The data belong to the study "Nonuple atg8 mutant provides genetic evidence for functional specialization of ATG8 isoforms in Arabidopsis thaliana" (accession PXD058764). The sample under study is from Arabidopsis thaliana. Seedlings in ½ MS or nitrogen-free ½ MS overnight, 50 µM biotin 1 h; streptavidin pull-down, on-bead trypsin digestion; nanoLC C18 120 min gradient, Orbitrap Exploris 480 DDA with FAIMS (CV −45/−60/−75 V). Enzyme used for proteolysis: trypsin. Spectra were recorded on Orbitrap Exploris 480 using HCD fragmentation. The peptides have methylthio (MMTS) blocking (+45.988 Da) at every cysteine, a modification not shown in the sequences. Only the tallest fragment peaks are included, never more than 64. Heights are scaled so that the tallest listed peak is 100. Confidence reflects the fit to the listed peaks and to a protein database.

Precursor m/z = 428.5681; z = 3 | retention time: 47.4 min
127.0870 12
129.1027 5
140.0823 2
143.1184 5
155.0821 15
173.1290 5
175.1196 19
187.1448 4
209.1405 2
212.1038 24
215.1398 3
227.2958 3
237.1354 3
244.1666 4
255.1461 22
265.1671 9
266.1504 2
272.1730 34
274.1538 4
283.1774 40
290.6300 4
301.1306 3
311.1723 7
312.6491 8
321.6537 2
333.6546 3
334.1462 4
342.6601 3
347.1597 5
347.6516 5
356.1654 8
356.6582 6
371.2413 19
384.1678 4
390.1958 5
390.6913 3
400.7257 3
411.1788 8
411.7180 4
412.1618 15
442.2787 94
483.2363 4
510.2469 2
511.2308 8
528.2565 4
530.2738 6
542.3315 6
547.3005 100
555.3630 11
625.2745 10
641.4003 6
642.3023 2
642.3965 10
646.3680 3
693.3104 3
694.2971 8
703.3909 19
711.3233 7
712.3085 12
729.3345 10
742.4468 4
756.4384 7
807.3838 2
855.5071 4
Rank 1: QYHVNSLAVPR [0.99]
Modifications: none
Formula: C57H90N18O16
Calculated mass: 1282.6782 Da
Error: +3.3 ppm
Intensity explained: 49%
Measured neutral mass: 1282.682 Da
Order not fixed by the main ion series: Q1-H3
Matched peaks: 175.12: y1, 209.14: internal HV-CO, 237.14: internal HV, 255.15: y2-NH3, 272.17: y2, 301.13: internal YH, 312.65: b5-H2O++, 321.65: b5++, 356.17: b6-H2O++, 356.66: b6-NH3++, 371.24: y3, 411.18: b3-H2O, 412.16: b3-NH3, 442.28: y4, 510.25: b4-H2O, 511.23: b4-NH3, 528.26: b4, 555.36: y5, 625.27: b5-NH3, 642.30: b5, 642.40: y6, 711.32: b6-H2O, 712.31: b6-NH3, 729.33: b6, 756.44: y7, 855.51: y8